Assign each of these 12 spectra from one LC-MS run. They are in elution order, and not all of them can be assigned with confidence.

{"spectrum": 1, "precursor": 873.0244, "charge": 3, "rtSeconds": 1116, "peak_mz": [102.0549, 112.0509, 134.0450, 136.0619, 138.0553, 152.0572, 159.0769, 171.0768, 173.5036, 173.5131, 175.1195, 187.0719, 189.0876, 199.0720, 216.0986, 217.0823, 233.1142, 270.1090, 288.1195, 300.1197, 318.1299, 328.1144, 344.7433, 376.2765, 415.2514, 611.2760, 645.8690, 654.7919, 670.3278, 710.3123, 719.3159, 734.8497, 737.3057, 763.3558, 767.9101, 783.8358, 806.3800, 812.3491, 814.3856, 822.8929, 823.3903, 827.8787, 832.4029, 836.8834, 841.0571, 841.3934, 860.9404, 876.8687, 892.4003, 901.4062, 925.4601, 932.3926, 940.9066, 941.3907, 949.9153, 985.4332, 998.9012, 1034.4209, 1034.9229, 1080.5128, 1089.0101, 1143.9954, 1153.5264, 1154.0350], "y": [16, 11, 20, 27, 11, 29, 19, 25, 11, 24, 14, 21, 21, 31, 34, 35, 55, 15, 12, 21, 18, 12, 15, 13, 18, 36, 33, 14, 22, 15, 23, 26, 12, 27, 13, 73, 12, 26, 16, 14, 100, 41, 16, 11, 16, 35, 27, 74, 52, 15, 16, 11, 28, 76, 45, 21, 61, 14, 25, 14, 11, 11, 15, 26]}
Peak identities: {"y1": 134.0450, "y2": 233.1142, "b2": 415.2514, "b8(2+)": 611.2760, "b9(2+)": 654.7919, "b10(2+)": 719.3159, "b11(2+)": 783.8358, "b12(2+)": 812.3491, "b13(2+)": 876.8687, "b14(2+)": 941.3907, "b15(2+)": 998.9012, "b16(2+)": 1034.4209, "b10-98(2+)": 670.3278, "b10-18(2+)": 710.3123, "b11-98(2+)": 734.8497, "b12-98(2+)": 763.3558, "b13-98(2+)": 827.8787, "b14-98(2+)": 892.4003, "b14-18(2+)": 932.3926, "b15-98(2+)": 949.9153, "b16-98(2+)": 985.4332, "b19-98(2+)": 1143.9954, "internal EG-28": 159.0769, "internal TS-18": 171.0768, "internal EG": 187.0719, "internal TS": 189.0876, "internal ES-18": 199.0720, "internal ES": 217.0823, "internal DAT-18": 270.1090, "internal DAT": 288.1195, "internal TSE-18": 300.1197, "internal TSE": 318.1299, "immonium E": 102.0549, "b16(2+) M+1": 1034.9229}
Peptide: [TMT6plex]-GQPRS[Phospho]QEESEEGEEDATSEVD (probable); alternatively [TMT6plex]-GQPRSQEES[Phospho]EEGEEDATSEVD (outside chance)
Too few site-determining ions to place the modification firmly.
Elemental formula: C97[13C]4H159N27[15N]O51P; Theoretical neutral mass: 2616.0551 Da; Error: -1.4 ppm; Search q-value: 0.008; Protein: Secretogranin-1 (CHGB, P05060); Position in protein: 255-275; Order not fixed by the main ion series: G1-Q2, P3-E8, T17-E19

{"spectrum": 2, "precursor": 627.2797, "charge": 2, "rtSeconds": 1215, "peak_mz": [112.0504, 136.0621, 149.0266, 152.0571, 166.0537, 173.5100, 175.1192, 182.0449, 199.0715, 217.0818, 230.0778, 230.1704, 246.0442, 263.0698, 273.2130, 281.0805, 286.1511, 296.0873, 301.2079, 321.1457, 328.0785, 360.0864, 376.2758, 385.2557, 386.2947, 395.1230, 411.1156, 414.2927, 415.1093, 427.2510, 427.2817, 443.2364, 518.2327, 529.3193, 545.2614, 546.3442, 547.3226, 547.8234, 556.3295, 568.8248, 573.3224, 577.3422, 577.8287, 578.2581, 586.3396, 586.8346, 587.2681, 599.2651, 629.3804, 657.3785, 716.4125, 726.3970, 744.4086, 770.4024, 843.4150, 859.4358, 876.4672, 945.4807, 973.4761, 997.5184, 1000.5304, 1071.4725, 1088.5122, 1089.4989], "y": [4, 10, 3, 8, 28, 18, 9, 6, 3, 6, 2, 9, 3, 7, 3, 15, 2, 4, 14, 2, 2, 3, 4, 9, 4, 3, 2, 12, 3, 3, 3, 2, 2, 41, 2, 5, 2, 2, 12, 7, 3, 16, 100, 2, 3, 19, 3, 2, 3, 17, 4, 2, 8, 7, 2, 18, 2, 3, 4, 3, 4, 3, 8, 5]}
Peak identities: {"y1": 166.0537, "y2": 281.0805, "y3": 395.1230, "b1": 301.2079, "b2": 414.2927, "b3": 529.3193, "b4": 657.3785, "b5": 744.4086, "b6": 859.4358, "b7": 973.4761, "b8": 1088.5122, "y2-64": 217.0818, "y2-18": 263.0698, "b5-18": 726.3970, "b8-17": 1071.4725, "a1": 273.2130, "a2": 386.2947, "a4": 629.3804, "a5": 716.4125, "a7": 945.4807, "cleaved tag": 230.1704}
Peptide: [TMT6plex]-ALDQSDNDM[Oxidation] (secure)
Elemental formula: C46[13C]4H81N12[15N]O22S; Theoretical neutral mass: 1252.5444 Da; Error: +0.3 ppm; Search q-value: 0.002; Protein: Cytokine-like nuclear factor N-PAC (GLYR1, Q49A26); Position in protein: 536-544; Order not fixed by the main ion series: none

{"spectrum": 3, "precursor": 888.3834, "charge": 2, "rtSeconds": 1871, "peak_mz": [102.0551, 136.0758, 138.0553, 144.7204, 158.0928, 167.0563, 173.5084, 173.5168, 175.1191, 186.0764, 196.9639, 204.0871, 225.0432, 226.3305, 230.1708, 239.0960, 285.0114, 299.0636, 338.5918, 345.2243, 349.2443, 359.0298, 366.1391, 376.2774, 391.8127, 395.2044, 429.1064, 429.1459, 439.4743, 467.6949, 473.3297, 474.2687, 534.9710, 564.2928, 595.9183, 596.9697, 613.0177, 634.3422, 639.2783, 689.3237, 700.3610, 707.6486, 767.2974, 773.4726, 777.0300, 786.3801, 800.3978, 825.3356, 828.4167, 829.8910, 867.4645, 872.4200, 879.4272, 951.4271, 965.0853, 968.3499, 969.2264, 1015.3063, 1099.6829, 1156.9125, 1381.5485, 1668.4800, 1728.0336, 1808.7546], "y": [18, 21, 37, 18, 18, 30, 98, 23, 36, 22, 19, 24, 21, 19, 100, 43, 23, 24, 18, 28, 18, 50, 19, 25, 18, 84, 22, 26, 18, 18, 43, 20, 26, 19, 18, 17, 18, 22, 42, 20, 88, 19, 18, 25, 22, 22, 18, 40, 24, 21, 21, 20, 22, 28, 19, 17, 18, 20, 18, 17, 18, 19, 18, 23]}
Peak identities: {"y1": 175.1191, "y3": 395.2044, "y5": 639.2783, "y7": 825.3356, "b3": 634.3422, "b6": 951.4271, "b10": 1381.5485, "y1-17": 158.0928, "a1": 349.2443, "immonium E": 102.0551, "immonium Y": 136.0758, "cleaved tag": 230.1708}
Peptide: [TMT6plex]-FQESDDADEDYGR (uncertain)

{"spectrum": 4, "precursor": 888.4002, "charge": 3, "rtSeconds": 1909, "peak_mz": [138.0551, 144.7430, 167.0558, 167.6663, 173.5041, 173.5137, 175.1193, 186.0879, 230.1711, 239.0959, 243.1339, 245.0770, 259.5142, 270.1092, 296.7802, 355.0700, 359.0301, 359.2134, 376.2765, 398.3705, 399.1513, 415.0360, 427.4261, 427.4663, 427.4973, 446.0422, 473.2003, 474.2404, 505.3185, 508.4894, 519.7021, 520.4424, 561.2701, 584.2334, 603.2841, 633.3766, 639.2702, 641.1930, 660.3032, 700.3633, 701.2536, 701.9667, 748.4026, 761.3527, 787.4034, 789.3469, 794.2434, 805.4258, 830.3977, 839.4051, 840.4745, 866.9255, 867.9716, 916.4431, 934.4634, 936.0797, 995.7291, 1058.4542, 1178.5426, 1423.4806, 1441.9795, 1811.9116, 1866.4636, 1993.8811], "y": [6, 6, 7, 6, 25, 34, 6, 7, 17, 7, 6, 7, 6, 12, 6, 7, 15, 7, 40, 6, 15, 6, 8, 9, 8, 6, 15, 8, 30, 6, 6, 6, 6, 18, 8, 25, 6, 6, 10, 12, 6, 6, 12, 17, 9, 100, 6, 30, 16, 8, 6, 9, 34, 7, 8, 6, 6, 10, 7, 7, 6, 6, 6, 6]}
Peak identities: {"y1": 376.2765, "y2": 505.3185, "y3": 633.3766, "y4": 748.4026, "y5": 805.4258, "y6": 934.4634, "y8": 1178.5426, "b1": 359.2134, "b2": 474.2404, "b3": 603.2841, "b4": 660.3032, "b5": 789.3469, "b8": 1058.4542, "a5": 761.3527, "internal GQ": 186.0879, "internal LE": 243.1339, "internal DE": 245.0770, "internal PGD": 270.1092, "internal EPGD": 399.1513, "internal PGDEGQ": 584.2334, "cleaved tag": 230.1711}
Peptide: [TMT6plex]-EDEGEPGDEGQLEDEGN[Deamidated]QEK[TMT6plex] (secure)
Elemental formula: C102[13C]8H169N25[15N]2O49; Theoretical neutral mass: 2662.1772 Da; Error: +0.6 ppm; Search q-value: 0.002; Protein: Transcription elongation factor A protein-like 5 (TCEAL5, Q5H9L2); Position in protein: 55-74; Order not fixed by the main ion series: P6-D8, E9-L12, E13-D14

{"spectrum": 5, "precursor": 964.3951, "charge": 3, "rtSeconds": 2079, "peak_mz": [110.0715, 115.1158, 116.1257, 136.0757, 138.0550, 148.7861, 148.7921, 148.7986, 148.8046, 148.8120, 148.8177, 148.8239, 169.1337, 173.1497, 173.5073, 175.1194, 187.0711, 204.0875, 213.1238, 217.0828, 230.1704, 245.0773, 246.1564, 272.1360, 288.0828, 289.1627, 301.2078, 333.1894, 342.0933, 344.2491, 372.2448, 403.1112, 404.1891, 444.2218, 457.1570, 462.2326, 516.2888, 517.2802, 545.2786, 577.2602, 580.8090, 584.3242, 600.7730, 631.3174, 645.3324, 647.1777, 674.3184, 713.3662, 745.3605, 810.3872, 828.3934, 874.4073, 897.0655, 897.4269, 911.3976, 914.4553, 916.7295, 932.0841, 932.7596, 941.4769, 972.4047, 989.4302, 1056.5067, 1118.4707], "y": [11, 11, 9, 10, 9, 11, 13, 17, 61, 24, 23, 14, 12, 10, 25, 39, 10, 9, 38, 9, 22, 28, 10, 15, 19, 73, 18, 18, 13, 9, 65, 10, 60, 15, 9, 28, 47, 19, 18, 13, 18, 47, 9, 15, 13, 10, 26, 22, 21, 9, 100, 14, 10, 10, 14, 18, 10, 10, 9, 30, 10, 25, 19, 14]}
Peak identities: {"y1": 175.1194, "y2": 289.1627, "y3": 404.1891, "y5": 631.3174, "y6": 745.3605, "y7": 874.4073, "y8": 989.4302, "y9": 1118.4707, "b1": 301.2078, "b2": 372.2448, "b4": 584.3242, "b5": 713.3662, "b6": 828.3934, "b7": 941.4769, "b8": 1056.5067, "y2-17": 272.1360, "y8-17": 972.4047, "b6-18": 810.3872, "a2": 344.2491, "internal DA": 187.0711, "internal DE-28": 217.0828, "internal DE": 245.0773, "internal DGD": 288.0828, "internal DGDD": 403.1112, "internal PDED": 457.1570, "cleaved tag": 230.1704}
Peptide: [TMT6plex]-AAPDEDLDGDDEDDAEDENNIDNR (secure)
Elemental formula: C110[13C]4H172N31[15N]O56; Theoretical neutral mass: 2890.1699 Da; Error: -2.2 ppm; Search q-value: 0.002; Protein: EKC/KEOPS complex subunit GON7 (GON7, Q9BXV9); Position in protein: 62-85; Order not fixed by the main ion series: P3-D4, G9-A15, N20-I21

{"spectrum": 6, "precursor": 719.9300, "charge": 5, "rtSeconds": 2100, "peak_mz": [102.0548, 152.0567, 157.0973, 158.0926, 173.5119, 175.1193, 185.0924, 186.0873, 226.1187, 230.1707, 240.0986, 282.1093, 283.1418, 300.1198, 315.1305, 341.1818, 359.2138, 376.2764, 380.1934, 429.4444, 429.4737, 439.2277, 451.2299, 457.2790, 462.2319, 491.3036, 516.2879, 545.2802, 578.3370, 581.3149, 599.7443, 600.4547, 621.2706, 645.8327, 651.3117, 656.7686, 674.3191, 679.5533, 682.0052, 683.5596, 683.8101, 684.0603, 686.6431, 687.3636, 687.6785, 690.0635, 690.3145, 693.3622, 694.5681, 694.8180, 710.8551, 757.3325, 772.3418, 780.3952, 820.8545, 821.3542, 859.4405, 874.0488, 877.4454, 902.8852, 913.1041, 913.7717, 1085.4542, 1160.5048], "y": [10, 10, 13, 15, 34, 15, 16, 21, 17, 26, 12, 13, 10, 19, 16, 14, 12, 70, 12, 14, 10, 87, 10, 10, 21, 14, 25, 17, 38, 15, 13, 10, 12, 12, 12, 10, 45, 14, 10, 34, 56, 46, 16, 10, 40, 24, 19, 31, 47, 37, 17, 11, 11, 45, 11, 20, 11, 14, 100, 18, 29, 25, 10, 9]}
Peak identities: {"y1": 376.2764, "y2": 491.3036, "y3": 578.3370, "y4": 693.3622, "y5": 780.3952, "y6": 877.4454, "y6(2+)": 439.2277, "b2": 186.0873, "b3": 315.1305, "y6-18": 859.4405, "a2": 158.0926, "internal PSD-18": 282.1093, "internal GPQ": 283.1418, "internal PSD": 300.1198, "internal PGPQ": 380.1934, "internal PGPQA": 451.2299, "immonium E": 102.0548, "cleaved tag": 230.1707}
Peptide: NAEQNGPVDGQGDNPGPQAAEQGTDTAVPSDSDK[TMT6plex] (uncertain)

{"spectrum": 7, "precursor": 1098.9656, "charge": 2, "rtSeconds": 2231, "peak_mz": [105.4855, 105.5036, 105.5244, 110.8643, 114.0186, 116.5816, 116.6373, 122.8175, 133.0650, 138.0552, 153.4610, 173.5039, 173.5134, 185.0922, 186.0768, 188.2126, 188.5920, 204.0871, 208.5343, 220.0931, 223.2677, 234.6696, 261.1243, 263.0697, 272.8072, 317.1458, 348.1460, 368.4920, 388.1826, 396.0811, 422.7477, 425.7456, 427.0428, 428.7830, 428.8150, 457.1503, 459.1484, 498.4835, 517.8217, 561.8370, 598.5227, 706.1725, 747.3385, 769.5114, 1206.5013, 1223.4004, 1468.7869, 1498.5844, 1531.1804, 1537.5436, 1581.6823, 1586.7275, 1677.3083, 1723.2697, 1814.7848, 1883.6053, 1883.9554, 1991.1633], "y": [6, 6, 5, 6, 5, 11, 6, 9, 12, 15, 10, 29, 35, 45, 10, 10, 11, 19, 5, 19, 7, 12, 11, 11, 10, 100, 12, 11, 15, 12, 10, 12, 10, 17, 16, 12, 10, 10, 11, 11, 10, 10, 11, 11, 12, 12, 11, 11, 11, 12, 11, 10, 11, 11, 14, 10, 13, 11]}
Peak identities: {"y2": 220.0931, "y3": 317.1458, "y4": 388.1826, "b5": 747.3385, "b9": 1206.5013}
Peptide: [TMT6plex]-SGEDESQEDVLM[Oxidation]DEAPSN (favoured)

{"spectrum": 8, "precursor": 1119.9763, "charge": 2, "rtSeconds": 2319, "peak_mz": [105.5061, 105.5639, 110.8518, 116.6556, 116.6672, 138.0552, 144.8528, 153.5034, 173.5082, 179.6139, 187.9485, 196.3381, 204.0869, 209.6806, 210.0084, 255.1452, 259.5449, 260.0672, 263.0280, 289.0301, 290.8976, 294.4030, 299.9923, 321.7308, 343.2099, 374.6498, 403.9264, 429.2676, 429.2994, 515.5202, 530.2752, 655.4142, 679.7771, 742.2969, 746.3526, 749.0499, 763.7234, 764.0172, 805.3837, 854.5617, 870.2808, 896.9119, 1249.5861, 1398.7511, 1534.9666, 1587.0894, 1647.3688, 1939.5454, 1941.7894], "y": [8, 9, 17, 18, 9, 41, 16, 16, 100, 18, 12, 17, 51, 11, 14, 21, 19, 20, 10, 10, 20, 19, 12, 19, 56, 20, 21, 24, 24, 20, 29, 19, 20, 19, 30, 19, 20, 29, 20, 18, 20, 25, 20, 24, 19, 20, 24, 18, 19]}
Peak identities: {"y3": 343.2099, "y7": 805.3837, "b4": 530.2752, "b6": 746.3526, "y2-17": 255.1452}
Peptide: [TMT6plex]-GAGDTDEEGEEDAFEDAPR (uncertain)

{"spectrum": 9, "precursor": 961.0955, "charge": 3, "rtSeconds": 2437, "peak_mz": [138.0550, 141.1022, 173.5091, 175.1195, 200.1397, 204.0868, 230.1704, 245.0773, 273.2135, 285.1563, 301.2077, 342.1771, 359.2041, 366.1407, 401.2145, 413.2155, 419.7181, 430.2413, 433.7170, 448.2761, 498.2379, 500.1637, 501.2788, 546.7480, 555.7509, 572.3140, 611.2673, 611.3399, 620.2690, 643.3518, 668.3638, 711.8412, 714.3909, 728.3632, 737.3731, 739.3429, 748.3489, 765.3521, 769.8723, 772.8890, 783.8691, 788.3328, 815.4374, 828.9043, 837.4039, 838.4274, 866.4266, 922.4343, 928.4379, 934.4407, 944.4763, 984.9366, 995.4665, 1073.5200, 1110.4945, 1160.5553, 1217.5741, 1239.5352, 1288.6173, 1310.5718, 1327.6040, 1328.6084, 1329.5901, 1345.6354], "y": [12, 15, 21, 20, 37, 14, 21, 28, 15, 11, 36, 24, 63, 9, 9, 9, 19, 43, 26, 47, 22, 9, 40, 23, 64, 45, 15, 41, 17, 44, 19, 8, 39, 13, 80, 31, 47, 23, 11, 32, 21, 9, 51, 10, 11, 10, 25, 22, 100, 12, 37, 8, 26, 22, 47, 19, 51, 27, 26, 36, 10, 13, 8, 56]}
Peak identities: {"y1": 175.1195, "b5": 866.4266, "b6": 995.4665, "b11-98(2+)": 769.8723, "a5": 838.4274, "cleaved tag": 230.1704}
Peptide: [TMT6plex]-NEVT[Phospho]LEFHQNDDAEVS[Phospho]LM[Oxidation]EVR via the M+1 peak (uncertain)

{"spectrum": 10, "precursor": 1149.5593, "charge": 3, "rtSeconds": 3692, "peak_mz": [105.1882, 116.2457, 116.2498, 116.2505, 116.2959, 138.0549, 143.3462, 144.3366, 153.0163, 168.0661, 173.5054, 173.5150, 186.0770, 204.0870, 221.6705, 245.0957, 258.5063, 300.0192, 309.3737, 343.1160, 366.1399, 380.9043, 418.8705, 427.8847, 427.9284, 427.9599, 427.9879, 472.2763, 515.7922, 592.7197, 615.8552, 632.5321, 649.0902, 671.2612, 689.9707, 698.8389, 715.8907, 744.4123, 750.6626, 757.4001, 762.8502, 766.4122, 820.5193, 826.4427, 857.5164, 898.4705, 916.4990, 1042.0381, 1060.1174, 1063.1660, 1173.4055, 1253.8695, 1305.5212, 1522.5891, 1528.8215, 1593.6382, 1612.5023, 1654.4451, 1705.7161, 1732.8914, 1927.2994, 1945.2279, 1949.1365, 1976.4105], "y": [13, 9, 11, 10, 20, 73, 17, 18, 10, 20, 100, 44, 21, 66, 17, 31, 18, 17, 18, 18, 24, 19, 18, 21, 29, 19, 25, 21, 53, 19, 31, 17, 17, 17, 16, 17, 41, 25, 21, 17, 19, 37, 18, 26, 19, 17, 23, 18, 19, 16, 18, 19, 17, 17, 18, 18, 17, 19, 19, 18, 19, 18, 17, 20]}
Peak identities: {"y7": 826.4427, "y14(2+)": 762.8502, "b5(2+)": 515.7922, "b7(2+)": 615.8552, "b9(2+)": 715.8907, "b10(2+)": 766.4122}
Peptide: [TMT6plex]-AC[Carbamidomethyl]K[TMT6plex]PDLSAETPM[Oxidation]FPGN[Deamidated]GDEQPLTENPR (uncertain); alternatively [TMT6plex]-AC[Carbamidomethyl]K[TMT6plex]PDLSAETPM[Oxidation]FPGNGDEQ[Deamidated]PLTENPR (outside chance)

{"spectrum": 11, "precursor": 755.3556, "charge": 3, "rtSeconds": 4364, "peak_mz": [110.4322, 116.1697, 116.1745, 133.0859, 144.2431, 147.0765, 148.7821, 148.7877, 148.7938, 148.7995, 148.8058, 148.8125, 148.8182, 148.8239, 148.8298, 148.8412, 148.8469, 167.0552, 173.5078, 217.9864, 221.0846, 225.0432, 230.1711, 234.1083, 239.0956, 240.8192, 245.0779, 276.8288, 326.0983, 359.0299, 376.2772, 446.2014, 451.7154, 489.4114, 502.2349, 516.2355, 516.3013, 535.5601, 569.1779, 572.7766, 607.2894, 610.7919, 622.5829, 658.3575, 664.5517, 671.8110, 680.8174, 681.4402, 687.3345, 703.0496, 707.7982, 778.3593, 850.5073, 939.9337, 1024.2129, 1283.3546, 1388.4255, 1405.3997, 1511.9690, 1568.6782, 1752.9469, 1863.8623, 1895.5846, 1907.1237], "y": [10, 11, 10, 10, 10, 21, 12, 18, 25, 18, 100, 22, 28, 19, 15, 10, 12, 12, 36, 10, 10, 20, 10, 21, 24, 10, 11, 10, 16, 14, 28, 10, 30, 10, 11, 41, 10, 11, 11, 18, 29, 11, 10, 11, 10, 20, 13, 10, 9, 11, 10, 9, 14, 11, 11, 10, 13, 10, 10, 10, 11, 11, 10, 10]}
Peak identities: {"y1": 147.0765, "y2": 234.1083, "b4": 658.3575, "b6(2+)": 451.7154, "b7(2+)": 516.2355, "b8(2+)": 572.7766, "b10(2+)": 680.8174, "b9-18(2+)": 607.2894, "b10-18(2+)": 671.8110, "cleaved tag": 230.1711}
Peptide: [TMT6plex]-HSGFEDELSEVLENQSSQ (probable)
Elemental formula: C92[13C]4H147N24[15N]O38; Theoretical neutral mass: 2263.0443 Da; Error: +0.3 ppm; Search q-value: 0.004; Protein: Chromogranin-A (CHGA, P10645); Position in protein: 97-114; Order not fixed by the main ion series: H1-F4, E5-D6, S9-E10, V11-S16

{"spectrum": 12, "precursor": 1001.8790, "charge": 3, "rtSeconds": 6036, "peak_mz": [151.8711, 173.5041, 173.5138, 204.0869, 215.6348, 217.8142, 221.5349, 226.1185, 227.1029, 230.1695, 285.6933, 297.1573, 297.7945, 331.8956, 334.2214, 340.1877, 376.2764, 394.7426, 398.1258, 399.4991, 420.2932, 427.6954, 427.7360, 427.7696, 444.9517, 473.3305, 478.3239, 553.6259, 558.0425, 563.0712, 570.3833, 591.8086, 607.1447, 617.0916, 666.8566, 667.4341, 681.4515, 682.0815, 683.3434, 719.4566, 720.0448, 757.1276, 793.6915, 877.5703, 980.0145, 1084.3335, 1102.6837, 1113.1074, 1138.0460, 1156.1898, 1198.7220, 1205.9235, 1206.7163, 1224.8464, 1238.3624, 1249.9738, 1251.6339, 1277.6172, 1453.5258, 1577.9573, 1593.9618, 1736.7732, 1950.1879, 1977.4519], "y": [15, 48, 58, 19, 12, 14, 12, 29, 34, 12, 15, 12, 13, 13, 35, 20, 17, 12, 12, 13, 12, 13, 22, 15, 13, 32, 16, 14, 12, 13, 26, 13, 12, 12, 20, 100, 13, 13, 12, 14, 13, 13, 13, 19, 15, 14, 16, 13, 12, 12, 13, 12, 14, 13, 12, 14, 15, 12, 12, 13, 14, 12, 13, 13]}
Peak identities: {"y1": 376.2764, "y2": 473.3305, "y3": 570.3833, "y3(2+)": 285.6933, "y4": 667.4341, "y4(2+)": 334.2214, "y6": 877.5703, "y9": 1102.6837, "b5": 681.4515, "internal PGA": 226.1185, "internal PEL": 340.1877, "cleaved tag": 230.1695}
Peptide: [TMT6plex]-GIPLATGDTS[Phospho]PEPELLPGAPLPPPK[TMT6plex] via the M+1 peak (uncertain); alternatively [TMT6plex]-GIPLAT[Phospho]GDTSPEPELLPGAPLPPPK[TMT6plex] via the M+1 peak (outside chance); alternatively [TMT6plex]-GIPLATGDT[Phospho]SPEPELLPGAPLPPPK[TMT6plex] via the M+1 peak (outside chance)
Too few site-determining ions to place the modification firmly.
Protein: Eukaryotic translation initiation factor 3 subunit G (EIF3G, O75821); Position in protein: 33-57

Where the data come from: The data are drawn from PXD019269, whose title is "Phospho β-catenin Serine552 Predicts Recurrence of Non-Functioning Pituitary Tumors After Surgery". Organism(s): Homo sapiens. Recorded for this sample: material: pituitary tumour tissue; clinical group: non-functioning pituitary tumour; extract: TiO2 phosphopeptide enrichment; tmt channels: non-invasive/non-recurrent (126), invasive (127, 129), recurrent (130); fraction: bRPLC fraction 6. Protease: trypsin. Peptides were fragmented with HCD and the spectra were recorded on LTQ Orbitrap.